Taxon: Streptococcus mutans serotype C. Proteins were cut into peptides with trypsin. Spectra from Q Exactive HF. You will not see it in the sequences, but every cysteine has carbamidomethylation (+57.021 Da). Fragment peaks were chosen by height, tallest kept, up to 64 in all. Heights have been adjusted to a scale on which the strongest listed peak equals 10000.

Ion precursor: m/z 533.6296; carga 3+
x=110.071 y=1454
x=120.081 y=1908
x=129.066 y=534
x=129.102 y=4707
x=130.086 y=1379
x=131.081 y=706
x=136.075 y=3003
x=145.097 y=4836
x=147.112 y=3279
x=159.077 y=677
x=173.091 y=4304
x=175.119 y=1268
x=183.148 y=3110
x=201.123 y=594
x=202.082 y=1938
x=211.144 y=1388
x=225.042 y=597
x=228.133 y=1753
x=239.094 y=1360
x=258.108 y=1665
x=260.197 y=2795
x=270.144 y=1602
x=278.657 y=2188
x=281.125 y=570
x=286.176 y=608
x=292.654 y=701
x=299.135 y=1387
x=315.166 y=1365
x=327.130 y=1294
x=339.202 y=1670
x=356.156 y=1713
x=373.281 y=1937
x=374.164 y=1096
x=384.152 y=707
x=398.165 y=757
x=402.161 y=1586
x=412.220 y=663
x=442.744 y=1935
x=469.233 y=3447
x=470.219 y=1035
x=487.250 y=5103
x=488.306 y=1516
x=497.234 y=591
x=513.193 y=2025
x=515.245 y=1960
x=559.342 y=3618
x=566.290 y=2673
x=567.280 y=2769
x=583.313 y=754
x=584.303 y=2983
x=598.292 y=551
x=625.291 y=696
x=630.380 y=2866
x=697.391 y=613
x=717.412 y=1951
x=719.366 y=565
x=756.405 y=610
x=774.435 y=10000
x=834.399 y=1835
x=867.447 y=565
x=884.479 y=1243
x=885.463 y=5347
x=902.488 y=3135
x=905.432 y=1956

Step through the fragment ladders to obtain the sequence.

The neutral mass of the precursor (m/z 533.6296, 3+) is 1597.867 Da.

y-ion series, C-terminus onward, starting at 19.018 (water plus a proton):
y1 147.112: +128.094 = K
y2 260.197: +113.085 = L/I
y3 373.281: +113.084 = L/I
y4 488.306: +115.025 = D
y5 559.342: +71.036 = A
y6 630.380: +71.038 = A
y7 717.412: +87.032 = S
y8 774.435: +57.023 = G
y9 902.488: +128.053 = Q
Between the last y ion and the whole peptide (MH+): 696.39 = a gap of unknown composition

From the N-terminus, the b series, with one proton (1.007) as its origin:
b2 173.091: +172.084 = perhaps A + T (order unknown)
b3 286.176: +113.085 = L/I
b5 487.250: +201.074 = perhaps N + S (order unknown)
b6 584.303: +97.053 = P
b7 697.391: +113.088 = L/I

These steps get as far as [172.084 Da]L[201.074 Da]PLQGSAADLLK, leaving the gaps open. Each L may be isoleucine.

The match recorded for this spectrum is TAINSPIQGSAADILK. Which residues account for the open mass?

172.084 = TA (calculated 172.085)
201.074 = NS (calculated 201.075)
Peptide mass: 1597.868 Da (calculated).

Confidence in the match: very high
Interpreted peaks:
y1 147.112
y2 260.197
y3 373.281
y4 488.306
y5 559.342
y6 630.380
y7 717.412
y8 774.435
y9 902.488
b2 173.091
b3 286.176
b5 487.250
b6 584.303
b7 697.391
y1-H2O 129.102
y1-NH3 130.086
y9-H2O 884.479
y9-NH3 885.463
y9-H2O²⁺ 442.744
b5-NH3 470.219
b6-H2O 566.290
b6-NH3 567.280
a2 145.097
int SA-CO 131.081
int SA 159.077
int PI-CO 183.148
int NS 202.082
int PI 211.144
int IN 228.133
int AAD 258.108
int NSP-H2O 281.125
int NSP 299.135
int INS 315.166
int PIQ 339.202
int INSP 412.220